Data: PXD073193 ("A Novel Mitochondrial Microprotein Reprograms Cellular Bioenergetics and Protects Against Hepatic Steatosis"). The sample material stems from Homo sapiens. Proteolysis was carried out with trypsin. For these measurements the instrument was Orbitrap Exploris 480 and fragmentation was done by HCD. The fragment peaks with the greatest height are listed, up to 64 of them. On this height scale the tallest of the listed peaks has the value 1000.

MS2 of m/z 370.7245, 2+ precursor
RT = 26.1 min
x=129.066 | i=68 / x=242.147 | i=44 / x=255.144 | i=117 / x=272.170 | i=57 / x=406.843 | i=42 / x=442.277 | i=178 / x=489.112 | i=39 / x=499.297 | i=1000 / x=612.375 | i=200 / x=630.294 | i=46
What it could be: {"GALGGLPR": "99%"}
Mods: none
Elemental formula: C32H57N11O9
Mass error: +0.5 ppm
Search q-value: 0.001
Source protein: Solute carrier family 25 member 35 (SLC25A35, Q3KQZ1)
Location: 168-175
Order not fixed by the main ion series: G1-A2, G5-L6, P7-R8
Peak identities: 129.066 [b_2], 242.147 [b_3], 255.144 [y_2-NH3], 272.170 [y_2], 442.277 [y_4], 499.297 [y_5], 612.375 [y_6]